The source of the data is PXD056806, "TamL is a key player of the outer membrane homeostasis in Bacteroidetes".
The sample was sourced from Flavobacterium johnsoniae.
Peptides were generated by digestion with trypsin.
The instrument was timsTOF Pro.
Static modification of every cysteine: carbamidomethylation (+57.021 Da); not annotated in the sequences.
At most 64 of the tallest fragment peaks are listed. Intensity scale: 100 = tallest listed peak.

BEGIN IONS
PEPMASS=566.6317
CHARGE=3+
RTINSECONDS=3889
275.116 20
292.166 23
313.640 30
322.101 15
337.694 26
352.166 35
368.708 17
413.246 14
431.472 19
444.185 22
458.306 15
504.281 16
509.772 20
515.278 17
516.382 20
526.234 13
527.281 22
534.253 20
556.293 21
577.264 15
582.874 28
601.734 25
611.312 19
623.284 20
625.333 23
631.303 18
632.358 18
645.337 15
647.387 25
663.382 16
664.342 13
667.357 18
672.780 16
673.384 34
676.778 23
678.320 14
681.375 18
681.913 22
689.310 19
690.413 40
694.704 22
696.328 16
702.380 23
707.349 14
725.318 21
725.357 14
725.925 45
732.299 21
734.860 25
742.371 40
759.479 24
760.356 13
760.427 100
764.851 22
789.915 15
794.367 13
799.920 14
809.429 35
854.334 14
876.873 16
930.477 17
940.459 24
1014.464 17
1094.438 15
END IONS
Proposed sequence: TLDKGFFESGIELNK, probability 0.90
Modifications: none | Precursor error: +3.6 ppm | Explained intensity: 15% | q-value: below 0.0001 | Observed mass: 1696.873 Da | Residues the ladder does not order: T1-L2, D3-G5, F6-E8, G10-K15
What each peak is:
m/z 673.384: y6
m/z 760.427: y7
m/z 742.371: y13++
m/z 515.278: b5
m/z 789.915: y14-H2O++